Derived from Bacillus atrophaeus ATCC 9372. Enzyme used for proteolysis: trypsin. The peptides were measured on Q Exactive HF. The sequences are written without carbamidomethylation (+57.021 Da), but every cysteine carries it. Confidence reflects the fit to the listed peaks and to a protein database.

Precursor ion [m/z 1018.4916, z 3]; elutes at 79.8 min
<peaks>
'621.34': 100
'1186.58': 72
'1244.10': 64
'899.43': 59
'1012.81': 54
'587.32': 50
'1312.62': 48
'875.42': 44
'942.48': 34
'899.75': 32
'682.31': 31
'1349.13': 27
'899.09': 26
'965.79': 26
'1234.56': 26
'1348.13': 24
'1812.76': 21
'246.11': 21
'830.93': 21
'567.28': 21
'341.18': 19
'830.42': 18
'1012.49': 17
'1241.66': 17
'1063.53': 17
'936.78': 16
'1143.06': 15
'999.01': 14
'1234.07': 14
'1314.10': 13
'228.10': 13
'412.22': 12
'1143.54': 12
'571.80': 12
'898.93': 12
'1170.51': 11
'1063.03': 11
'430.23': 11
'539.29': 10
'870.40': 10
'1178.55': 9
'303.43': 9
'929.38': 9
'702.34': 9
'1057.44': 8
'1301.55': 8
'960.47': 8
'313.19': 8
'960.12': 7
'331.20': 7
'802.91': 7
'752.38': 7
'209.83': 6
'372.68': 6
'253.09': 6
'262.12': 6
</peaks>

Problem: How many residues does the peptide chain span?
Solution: Its length is 28 residues.

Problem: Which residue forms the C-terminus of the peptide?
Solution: Arginine (R)

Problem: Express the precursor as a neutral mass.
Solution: 3052.453 Da, where the mass equals 3 times (m/z − 1.00728).

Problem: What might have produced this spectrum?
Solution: SASIAHDSCQISHGVFDVGNRIDNLNAR (confidence 99%)

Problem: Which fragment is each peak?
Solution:
- 228.10: b3-H2O
- 246.11: b3
- 253.09: int HD
- 341.18: b4-H2O
- 412.22: b5-H2O
- 430.23: b5
- 539.29: a6
- 567.28: b6
- 571.80: y10 2+
- 587.32: y5
- 621.34: y11 2+
- 682.31: b7
- 702.34: y6
- 752.38: y13 2+
- 830.42: y15 2+
- 830.93: y15 2+ 13C
- 929.38: b9
- 942.48: y17 2+
- 965.79: y26 3+
- 999.01: y18 2+
- 1012.49: prec-H2O 3+
- 1012.81: prec-NH3 3+
- 1057.44: b10
- 1063.03: y19 2+
- 1063.53: y19 2+ 13C
- 1143.06: y20 2+
- 1170.51: b11
- 1186.58: y21 2+
- 1234.07: b23 2+
- 1234.56: b23 2+ 13C
- 1241.66: y11
- 1244.10: y22 2+
- 1312.62: y23 2+
- 1348.13: y24 2+
- 1812.76: b17